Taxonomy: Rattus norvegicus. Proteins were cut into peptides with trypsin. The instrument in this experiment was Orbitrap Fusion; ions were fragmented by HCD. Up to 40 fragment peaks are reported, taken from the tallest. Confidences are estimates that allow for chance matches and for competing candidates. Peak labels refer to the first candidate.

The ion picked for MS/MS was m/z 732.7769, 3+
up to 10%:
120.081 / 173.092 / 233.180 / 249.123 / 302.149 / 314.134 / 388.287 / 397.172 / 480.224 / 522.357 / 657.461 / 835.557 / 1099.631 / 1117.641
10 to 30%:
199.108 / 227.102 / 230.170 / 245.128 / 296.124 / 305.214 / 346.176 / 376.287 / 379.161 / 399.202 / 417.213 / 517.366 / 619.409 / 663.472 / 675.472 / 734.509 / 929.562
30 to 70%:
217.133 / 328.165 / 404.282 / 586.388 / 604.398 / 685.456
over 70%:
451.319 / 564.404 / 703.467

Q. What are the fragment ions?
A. y1 +K(+304.21) (451.319), y2 +L (564.404), y3 +V (663.472), y4 +A (734.509), y5 +T (835.557), b1 +(+304.21)-V (404.282), b2 +L (517.366), b3 +S (604.398), b4 +V (703.467), b6 +PE (929.562), b8 +ST (1117.641), b3-H2O (586.388), b4-H2O (685.456), b8-H2O (1099.631), a1 (376.287), a4 (675.472), int(TA) (173.092), int(TP) (199.108), int(PF-CO) (217.133), int(PE) (227.102), int(PF) (245.128), int(FT) (249.123), int(PES-H2O) (296.124), int(PES) (314.134), int(TPF-H2O) (328.165), int(TPF) (346.176), int(PFTA) (417.213), Imm-F (120.081), intact tag (305.214)

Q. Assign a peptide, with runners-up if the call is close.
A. (+304.21)-VLSVPESTPFTAVLK(+304.21)
Estimated probability: 99%

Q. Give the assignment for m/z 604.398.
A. For m/z 604.398, the assignment is b3: the first 3 residues (VLS), charge 1+.

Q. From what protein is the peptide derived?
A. Ubiquitin-fold modifier 1 (Ufm1, Q5BJP3), residues 20 to 34.

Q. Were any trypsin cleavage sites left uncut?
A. None were missed.